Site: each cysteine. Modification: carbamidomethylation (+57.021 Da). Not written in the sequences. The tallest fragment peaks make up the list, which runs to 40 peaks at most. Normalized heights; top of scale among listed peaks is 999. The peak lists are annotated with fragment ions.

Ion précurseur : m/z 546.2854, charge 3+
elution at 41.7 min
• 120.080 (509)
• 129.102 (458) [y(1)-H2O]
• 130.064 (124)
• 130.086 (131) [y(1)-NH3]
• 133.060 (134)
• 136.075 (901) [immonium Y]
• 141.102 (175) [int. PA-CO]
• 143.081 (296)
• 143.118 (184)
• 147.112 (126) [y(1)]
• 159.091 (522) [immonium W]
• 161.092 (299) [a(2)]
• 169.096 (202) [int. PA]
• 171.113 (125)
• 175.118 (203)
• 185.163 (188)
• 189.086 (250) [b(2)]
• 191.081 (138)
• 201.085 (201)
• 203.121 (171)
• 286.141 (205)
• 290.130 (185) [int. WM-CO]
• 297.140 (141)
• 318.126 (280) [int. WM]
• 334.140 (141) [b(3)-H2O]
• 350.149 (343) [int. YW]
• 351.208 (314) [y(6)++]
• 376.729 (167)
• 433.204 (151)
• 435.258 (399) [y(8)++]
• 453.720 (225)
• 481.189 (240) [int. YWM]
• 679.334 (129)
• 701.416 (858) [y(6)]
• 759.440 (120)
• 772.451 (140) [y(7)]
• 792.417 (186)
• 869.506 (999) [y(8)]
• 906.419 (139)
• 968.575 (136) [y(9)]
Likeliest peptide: STYWMVPAPEVTKK
Est. probability: 90%
Chemical formula: C76H117N17O21S | Calculated mass: 1635.8331 Da | Error: +0.8 ppm | Intensity explained: 66% | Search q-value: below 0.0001 | Source protein: Phosphoglucomutase-2 (pgm-2, O45934) | Location: 464-477 | Organism: Caenorhabditis elegans | Measured neutral mass: 1635.834 Da | Order taken from the database: S1-T2, Y3-M5, P9-K13

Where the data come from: Species sampled: Caenorhabditis elegans. Sample details: material: embryos; treatment: heat stress (26 °C); extract: GFP-Trap immunoprecipitation. The enzyme used for digestion was trypsin. Mass spectrometer Orbitrap Exploris 480, fragmentation HCD.